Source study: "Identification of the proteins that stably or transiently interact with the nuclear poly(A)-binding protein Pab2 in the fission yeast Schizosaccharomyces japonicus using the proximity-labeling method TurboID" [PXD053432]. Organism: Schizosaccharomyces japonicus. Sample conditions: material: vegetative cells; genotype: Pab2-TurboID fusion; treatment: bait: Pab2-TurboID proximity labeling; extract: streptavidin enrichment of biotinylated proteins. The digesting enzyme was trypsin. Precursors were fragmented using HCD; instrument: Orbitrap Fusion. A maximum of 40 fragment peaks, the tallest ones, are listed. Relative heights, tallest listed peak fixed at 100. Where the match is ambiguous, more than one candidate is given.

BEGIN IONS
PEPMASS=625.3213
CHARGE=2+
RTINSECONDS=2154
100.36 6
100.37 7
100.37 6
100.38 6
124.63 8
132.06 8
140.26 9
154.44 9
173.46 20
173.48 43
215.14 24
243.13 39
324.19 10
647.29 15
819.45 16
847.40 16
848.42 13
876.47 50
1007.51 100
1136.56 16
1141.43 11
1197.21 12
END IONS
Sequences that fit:
- LEMGTETIIDK	very likely, 90%
Theoretical neutral mass: 1248.6272 Da; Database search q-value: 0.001; Observed mass: 1248.628 Da; Order not fixed by the main ion series: T5-K11
Peak identities: 215.14 a2; 243.13 b2; 819.45 y7; 876.47 y8; 1007.51 y9; 1136.56 y10